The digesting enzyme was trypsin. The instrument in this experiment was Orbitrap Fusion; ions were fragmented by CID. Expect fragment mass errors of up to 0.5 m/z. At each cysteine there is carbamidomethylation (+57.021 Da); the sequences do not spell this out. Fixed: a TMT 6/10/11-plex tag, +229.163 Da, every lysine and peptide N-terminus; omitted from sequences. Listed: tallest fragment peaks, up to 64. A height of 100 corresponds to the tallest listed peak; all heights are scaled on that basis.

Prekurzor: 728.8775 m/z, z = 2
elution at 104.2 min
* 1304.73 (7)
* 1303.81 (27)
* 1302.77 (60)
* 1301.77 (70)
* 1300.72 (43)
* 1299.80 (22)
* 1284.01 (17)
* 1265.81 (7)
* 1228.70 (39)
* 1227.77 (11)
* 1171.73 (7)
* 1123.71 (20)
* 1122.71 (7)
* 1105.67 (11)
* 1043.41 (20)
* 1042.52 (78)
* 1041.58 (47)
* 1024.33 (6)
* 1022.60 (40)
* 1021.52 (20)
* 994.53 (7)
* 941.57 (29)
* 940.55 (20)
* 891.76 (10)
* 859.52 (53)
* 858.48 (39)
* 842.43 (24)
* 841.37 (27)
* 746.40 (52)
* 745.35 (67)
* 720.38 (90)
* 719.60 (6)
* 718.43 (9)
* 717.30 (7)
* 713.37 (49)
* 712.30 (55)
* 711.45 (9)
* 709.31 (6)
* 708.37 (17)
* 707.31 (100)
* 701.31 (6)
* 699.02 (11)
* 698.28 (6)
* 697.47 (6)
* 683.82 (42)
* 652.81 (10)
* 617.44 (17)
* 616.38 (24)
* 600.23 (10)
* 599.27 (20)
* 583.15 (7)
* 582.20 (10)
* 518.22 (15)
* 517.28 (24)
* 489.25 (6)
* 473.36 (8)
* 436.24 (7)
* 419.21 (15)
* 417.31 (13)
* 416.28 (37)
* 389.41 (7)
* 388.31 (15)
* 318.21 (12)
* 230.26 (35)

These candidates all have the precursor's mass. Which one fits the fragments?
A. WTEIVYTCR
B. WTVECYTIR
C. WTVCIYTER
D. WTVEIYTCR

Choose D, WTVEIYTCR.

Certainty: confident, 99%
Peaks accounted for: 318.21 -> y2-NH3, 388.31 -> a1, 416.28 -> b1, 417.31 -> b1 iso1, 419.21 -> y3-NH3, 436.24 -> y3, 489.25 -> a2, 517.28 -> b2, 582.20 -> y4-NH3, 599.27 -> y4, 600.23 -> y4 iso1, 616.38 -> b3, 712.30 -> y5, 745.35 -> b4, 841.37 -> y6, 858.48 -> b5, 940.55 -> y7, 1021.52 -> b6, 1024.33 -> y8-NH3, 1041.58 -> y8, 1122.71 -> b7